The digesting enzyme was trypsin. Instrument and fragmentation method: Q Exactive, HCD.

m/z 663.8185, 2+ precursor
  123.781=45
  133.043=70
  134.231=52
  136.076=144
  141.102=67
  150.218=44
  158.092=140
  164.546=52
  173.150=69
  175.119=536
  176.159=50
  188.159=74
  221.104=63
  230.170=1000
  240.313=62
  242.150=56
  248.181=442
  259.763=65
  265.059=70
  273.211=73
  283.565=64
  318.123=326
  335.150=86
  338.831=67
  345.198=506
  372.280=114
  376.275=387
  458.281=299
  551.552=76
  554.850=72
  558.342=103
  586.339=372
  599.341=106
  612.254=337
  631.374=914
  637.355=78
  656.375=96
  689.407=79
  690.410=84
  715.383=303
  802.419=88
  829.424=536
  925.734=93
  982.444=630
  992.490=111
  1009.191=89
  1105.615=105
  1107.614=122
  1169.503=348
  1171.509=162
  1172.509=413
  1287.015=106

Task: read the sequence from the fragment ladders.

Precursor m/z 663.8185 at 2+ works out to 1325.622 Da neutral mass.

The y series goes from the C-terminus, and its starting value is water plus a proton (19.018):
y1 175.119: +156.101 = R
y2 335.150: +160.031 = C(+57.02)
y4 612.254: +277.104 = tentatively N + Y, order unknown
y(n) 982.444: +370.190 = unidentified residues
Remaining mass between the last y ion and MH+: 344.19 = D with the terminal +229.16

From a start of one proton (1.007), the b ions read from the N-terminal end:
b1 345.198: +344.191 = D with the terminal +229.16
b2 458.281: +113.083 = L/I
b3 586.339: +128.058 = Q
b4 715.383: +129.044 = E
b5 829.424: +114.041 = N
b6 992.490: +163.066 = Y
Interval from the last b ion to the full peptide (MH+ less H2O): 316.13 = tentatively C(+57.02) + R, order unknown

For the matched peptide, [+229.1629]-DLQENYC[+57.0215]R, the calculated mass is 1325.624 Da. Telling L from I takes more than these masses.

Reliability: very strong, 99%
Marked peaks:
175.119,y(1)
335.150,y(2)
612.254,y(4)
982.444,y(7)
345.198,b(1)
458.281,b(2)
586.339,b(3)
715.383,b(4)
829.424,b(5)
992.490,b(6)
158.092,y(1)-NH3
318.123,y(2)-NH3
558.342,a(3)
242.150,LQ internal
133.043,Imm-C(cam)
136.076,Imm-Y
230.170,intact tag